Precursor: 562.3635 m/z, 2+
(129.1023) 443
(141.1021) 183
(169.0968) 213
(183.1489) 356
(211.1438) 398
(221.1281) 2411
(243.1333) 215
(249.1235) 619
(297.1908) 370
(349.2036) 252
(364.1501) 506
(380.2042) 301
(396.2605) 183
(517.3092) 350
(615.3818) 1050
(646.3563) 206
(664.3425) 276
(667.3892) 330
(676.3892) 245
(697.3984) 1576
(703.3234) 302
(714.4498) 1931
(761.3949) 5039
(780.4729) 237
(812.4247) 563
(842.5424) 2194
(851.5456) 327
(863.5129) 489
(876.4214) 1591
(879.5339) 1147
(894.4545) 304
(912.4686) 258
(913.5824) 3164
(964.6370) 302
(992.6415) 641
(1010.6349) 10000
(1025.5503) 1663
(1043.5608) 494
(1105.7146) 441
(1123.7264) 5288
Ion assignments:
y5 615.3818
y6 714.4498
y7 842.5424
y8 913.5824
y9 1010.6349
b2 211.1438
a2 183.1489
internal-PA-CO 141.1021
internal-PA 169.0968
internal-PAK 297.1908
internal-PAKV 396.2605
Shortlist:
* IPAKVVREVL (confident)
Mods: none | Matched intensity: 43% | Bond coverage: 5 of 9 | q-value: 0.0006 | Protein match: 3-hydroxy-3-methylglutaryl-coenzyme A reductase (HMGCR, P04035) | Location: 712-721 | Order taken from the database: V6-L10
Likely interfering peptide: TFDPM(ox)TRQI [z=2] - b2 249.1235, b3 364.1501, y4 517.3092, y5 664.3425, y6 761.3949, y7 876.4214

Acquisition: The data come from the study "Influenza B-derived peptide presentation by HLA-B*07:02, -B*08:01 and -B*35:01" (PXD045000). The sample was prepared from Homo sapiens. Digestion: none; peptides measured without protease treatment. Instrument of acquisition: Q Exactive.